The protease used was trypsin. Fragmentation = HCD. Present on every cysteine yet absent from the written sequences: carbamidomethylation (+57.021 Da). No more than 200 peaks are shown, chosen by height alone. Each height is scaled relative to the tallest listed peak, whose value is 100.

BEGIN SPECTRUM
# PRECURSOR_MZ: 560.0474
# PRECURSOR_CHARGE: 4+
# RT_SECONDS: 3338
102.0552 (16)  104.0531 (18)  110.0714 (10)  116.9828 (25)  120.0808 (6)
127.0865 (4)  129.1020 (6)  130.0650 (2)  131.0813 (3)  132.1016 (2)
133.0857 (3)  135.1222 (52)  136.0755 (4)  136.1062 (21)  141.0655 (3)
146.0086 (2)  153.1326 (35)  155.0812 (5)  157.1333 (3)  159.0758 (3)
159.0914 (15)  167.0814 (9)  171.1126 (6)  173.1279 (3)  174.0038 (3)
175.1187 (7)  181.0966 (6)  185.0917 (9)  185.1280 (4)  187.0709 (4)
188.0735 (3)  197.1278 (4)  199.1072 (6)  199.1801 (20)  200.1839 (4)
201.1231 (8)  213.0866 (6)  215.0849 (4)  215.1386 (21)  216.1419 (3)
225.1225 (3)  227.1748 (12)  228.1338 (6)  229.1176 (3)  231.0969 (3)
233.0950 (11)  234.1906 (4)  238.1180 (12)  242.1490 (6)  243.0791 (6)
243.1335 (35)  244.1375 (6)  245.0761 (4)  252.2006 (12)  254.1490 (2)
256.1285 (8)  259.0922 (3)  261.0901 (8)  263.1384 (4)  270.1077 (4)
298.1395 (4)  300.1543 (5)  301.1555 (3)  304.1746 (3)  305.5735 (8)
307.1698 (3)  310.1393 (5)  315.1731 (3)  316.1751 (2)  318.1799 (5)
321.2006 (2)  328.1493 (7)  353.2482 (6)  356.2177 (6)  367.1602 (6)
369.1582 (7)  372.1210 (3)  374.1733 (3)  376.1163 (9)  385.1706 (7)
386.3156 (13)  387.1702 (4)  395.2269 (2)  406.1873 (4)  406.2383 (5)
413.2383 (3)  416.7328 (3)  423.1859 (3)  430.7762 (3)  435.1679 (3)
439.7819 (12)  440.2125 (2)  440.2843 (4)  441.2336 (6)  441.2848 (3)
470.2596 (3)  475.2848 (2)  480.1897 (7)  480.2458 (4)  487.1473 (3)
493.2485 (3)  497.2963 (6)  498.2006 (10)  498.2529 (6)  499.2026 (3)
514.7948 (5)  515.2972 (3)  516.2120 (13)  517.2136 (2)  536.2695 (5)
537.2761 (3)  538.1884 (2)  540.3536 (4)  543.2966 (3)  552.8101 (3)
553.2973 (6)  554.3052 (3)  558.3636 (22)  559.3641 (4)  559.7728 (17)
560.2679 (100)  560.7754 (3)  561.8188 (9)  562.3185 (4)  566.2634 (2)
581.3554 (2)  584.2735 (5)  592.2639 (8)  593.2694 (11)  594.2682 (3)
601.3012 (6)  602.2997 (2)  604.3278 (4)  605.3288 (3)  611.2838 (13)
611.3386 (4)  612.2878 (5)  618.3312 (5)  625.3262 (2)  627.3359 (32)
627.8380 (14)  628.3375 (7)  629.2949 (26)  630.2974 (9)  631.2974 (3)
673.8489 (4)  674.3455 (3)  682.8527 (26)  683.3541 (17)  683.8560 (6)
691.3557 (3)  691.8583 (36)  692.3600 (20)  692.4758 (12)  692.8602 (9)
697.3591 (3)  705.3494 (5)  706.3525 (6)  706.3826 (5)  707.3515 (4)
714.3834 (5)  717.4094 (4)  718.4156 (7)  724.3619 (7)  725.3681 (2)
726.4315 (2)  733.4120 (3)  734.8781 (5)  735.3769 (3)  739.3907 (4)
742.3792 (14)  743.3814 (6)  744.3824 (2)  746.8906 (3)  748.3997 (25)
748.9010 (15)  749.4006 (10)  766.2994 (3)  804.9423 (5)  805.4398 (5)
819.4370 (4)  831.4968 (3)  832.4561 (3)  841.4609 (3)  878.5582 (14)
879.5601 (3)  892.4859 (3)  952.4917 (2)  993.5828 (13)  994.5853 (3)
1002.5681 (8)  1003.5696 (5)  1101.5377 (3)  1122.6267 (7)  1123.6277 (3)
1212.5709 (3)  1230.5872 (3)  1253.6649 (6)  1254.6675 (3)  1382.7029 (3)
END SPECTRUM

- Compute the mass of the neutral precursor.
  The m/z less the proton mass (1.00728), all multiplied by 4, is 2236.160 Da.

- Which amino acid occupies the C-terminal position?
  K (lysine).

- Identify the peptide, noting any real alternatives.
  MGPTELLIEMEDWK[Label:13C(6)]GDK[Label:13C(6)]VK[Label:13C(6)]
Match probability: 99%
Runners-up: nothing close

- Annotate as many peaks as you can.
  y1 153.1326 | y2 252.2006 | y3 386.3156 | y5 558.3636 | y6 692.4758 | y7 878.5582 | y7²⁺ 439.7819 | y8 993.5828 | y8²⁺ 497.2963 | y9 1122.6267 | y9²⁺ 561.8188 | y10 1253.6649 | y10²⁺ 627.3359 | y11 1382.7029 | y11²⁺ 691.8583 | y12²⁺ 748.3997 | y13²⁺ 804.9423 | b4 387.1702 | b5 516.2120 | b6 629.2949 | b7 742.3792 | y1-H2O 135.1222 | y1-NH3 136.1062 | y2-H2O 234.1906 | y5-H2O 540.3536 | y7-H2O²⁺ 430.7762 | y9-H2O²⁺ 552.8101 | y10-H2O²⁺ 618.3312 | y11-H2O²⁺ 682.8527 | y12-H2O²⁺ 739.3907 | b4-H2O 369.1582 | b5-H2O 498.2006 | b6-H2O 611.2838 | b7-H2O 724.3619 | a6 601.3012 | a7 714.3834 | int GP-CO 127.0865 | int GP 155.0812 | int PT-CO 171.1126 | int PT-H2O 181.0966 | int PT 199.1072 | int LL-CO 199.1801 | int TE-H2O 213.0866 | int EL-CO 215.1386 | int EL-H2O 225.1225 | int LL 227.1748 | int TE 231.0969 | int EM-CO 233.0950 | int GPT-H2O 238.1180 | int EM-H2O 243.0791 | int EL 243.1335 | int ED 245.0761 | int GPT 256.1285 | int EM 261.0901 | int K[Label:13C(6)]GD 307.1698 | int PTE-H2O 310.1393 | int WK[Label:13C(6)] 321.2006 | int PTE 328.1493 | int ELL 356.2177 | int IEM 374.1733 | int MED 376.1163 | int GPTE 385.1706 | int GDK[Label:13C(6)]V 406.2383 | int PTEL 441.2336 | int K[Label:13C(6)]GDK[Label:13C(6)] 441.2848 | int DWK[Label:13C(6)]G 493.2485 | E immonium 102.0552 | M immonium 104.0531 | W immonium 159.0914 | int LL-CO 13C 200.1839 | int EL-CO 13C 216.1419 | int EL 13C 244.1375 | y7²⁺ 13C 440.2843 | b5-H2O 13C 499.2026 | b5 13C 517.2136 | y5 13C 559.3641 | y9²⁺ 13C 562.3185 | a6 13C 602.2997 | b6-H2O 13C 612.2878 | y10²⁺ 13C 627.8380 | y10²⁺ 13C2 628.3375 | b6 13C 630.2974 | b6 13C2 631.2974 | y11-H2O²⁺ 13C 683.3541 | y11-H2O²⁺ 13C2 683.8560 | y11²⁺ 13C 692.3600 | y11²⁺ 13C2 692.8602 | b7-H2O 13C 725.3681 | b7 13C 743.3814 | b7 13C2 744.3824 | y12²⁺ 13C 748.9010 | y12²⁺ 13C2 749.4006 | y13²⁺ 13C 805.4398 | y7 13C 879.5601 | y8 13C 994.5853 | y9 13C 1123.6277 | y10 13C 1254.6675

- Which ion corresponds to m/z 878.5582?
  m/z: 878.5582 | Ion: y7 | Description: the last 7 residues (WKGDKVK), charge 1+

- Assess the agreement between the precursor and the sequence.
  Error in ppm: -0.6 (calculated m/z 560.0477).